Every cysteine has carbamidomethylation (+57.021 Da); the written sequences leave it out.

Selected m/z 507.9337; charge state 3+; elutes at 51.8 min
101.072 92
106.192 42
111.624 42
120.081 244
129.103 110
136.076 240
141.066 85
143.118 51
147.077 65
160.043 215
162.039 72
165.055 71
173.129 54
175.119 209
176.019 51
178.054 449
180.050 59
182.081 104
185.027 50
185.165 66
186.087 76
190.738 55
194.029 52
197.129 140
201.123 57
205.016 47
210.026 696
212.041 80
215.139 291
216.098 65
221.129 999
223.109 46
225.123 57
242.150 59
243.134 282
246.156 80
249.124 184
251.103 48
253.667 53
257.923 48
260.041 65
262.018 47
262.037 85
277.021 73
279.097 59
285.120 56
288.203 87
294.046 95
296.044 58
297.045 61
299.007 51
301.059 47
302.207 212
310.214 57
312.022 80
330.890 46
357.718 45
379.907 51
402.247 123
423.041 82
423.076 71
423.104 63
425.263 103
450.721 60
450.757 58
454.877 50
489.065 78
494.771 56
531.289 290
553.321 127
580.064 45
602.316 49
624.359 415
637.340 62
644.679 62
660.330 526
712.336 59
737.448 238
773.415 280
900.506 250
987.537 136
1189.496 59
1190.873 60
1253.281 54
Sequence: TFANTSYLAQHLR
Match confidence: almost certain
Next best: n/a
PTMs: none; Elemental formula: C68H104N20O20; Calculated monoisotopic mass: 1520.7736 Da; Mass error: +3.7 ppm; Protein: Zinc finger protein 384 (ZNF384, Q8TF68); Position in protein: 325-337; Measured neutral mass: 1520.779 Da; Order not shown by the fragments: T1-F2, A3-T5
Annotation:
* 101.072 = imm. Q
* 120.081 = imm. F
* 136.076 = imm. Y
* 175.119 = y1
* 221.129 = a2
* 249.124 = b2
* 288.203 = y2
* 425.263 = y3
* 450.757 = y7 2+
* 553.321 = y4
* 624.359 = y5
* 637.340 = y11 2+
* 737.448 = y6
* 900.506 = y7
* 987.537 = y8

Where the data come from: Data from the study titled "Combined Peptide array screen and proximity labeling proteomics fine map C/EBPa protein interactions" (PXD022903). Organism: Homo sapiens. Cleaved with trypsin. Fragmented by HCD.